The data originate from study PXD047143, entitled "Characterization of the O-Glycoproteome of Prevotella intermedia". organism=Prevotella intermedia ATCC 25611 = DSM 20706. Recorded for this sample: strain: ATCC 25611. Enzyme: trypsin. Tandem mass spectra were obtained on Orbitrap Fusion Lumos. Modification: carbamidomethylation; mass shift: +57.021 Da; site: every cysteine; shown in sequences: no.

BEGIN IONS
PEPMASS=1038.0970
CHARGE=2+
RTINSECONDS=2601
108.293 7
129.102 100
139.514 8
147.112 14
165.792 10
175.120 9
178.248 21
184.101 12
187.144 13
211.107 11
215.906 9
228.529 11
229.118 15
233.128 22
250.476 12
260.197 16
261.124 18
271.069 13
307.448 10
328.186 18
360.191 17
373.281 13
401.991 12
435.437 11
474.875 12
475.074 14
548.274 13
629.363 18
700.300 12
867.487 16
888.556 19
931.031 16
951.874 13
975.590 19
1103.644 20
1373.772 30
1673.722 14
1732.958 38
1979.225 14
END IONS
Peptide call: TLKPYVNGVQSPAYAILIK - 0.99
Modified residues: none; Elemental formula: C98H159N23O26; Monoisotopic mass: 2074.1827 Da; Precursor error: -1.5 ppm; Explained intensity: 50%; Bond coverage: 9 of 18; Residues whose order the peaks leave open: T1-L2, P4-V6, N7-V9, P12-I16
Fragment assignments:
- 129.10: y1-H2O
- 147.11: y1
- 187.14: a2
- 260.20: y2
- 360.19: int(PYV)
- 373.28: y3
- 629.36: int(PAYAIL)
- 888.56: y8
- 931.03: y17 2+
- 975.59: y9
- 1103.64: y10
- 1373.77: y13
- 1732.96: y16